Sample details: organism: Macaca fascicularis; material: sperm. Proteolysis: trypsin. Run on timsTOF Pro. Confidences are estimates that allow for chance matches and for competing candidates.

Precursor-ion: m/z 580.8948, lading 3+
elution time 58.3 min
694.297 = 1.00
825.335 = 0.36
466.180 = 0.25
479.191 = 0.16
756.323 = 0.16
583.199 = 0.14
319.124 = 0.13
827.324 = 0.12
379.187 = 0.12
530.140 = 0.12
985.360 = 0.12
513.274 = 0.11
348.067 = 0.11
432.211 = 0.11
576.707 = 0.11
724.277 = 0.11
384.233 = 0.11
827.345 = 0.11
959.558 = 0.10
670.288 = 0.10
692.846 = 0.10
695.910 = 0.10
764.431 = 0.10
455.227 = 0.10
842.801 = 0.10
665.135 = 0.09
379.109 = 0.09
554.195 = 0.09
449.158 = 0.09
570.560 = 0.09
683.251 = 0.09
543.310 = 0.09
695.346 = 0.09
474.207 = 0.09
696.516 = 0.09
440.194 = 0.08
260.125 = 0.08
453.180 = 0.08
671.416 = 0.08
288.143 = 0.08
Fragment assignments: 260.125 (b3), 379.109 (SC[Carbamidomethyl]M internal), 449.158 (y3-NH3), 466.180 (y3), 694.297 (y5), 756.323 (b7), 825.335 (y6), 985.360 (y7)
Best hit: ATSFFDSC[Carbamidomethyl]MLDMC[Carbamidomethyl]R
Posterior probability: 90%
Alternatives: none
Mods: carbamidomethylation on C8 and carbamidomethylation on C13; Theoretical neutral mass: 1739.6776 Da; Mass error: -8.6 ppm; Intensity explained: 40%; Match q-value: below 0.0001; Stretches of unproven order: A1-S3, F4-S7, L10-D11, M12-R14